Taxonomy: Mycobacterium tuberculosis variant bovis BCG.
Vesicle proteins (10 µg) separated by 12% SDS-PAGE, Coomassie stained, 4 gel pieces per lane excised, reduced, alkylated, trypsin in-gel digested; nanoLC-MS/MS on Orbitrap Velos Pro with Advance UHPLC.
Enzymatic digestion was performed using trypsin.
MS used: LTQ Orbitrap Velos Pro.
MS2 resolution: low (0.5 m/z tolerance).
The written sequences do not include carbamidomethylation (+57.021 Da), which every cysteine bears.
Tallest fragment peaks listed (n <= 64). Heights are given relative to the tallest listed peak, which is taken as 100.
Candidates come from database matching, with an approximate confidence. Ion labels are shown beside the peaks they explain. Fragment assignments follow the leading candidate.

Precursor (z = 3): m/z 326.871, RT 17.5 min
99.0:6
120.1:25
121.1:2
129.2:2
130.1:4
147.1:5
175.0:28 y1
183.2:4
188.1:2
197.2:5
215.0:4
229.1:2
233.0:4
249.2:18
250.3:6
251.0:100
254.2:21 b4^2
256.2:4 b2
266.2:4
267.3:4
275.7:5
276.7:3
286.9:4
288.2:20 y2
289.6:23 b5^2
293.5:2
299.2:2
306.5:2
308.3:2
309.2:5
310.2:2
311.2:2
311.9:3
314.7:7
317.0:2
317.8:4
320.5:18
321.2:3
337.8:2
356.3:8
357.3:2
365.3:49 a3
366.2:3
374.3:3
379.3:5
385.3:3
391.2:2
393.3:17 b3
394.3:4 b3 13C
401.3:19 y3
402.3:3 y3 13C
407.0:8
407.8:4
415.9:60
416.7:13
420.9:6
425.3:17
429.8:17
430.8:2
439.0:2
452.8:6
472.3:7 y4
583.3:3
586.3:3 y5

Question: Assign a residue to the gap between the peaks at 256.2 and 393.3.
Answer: For a gap of 137.1, the match is histidine (H), with residue mass 137.1.

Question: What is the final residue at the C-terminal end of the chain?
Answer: R, arginine.

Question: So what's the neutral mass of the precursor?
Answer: Taking the proton mass 1.00728 off the m/z and then multiplying by 3 gives 977.591 Da.

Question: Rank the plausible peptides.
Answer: RVHNAIIR (confidence 98%)

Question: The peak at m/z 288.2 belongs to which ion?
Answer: The m/z 288.2 peak is y2, meaning the last 2 residues (IR), charge 1+.

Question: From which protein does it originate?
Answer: Alanine racemase (ERS027661_03752, A0A655AJQ1), residues 222 to 229 (other genes whose proteins hold it: 6).

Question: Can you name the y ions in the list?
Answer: y1, y2, y3, y4 and y5.

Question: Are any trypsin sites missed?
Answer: After R1; 1 in total.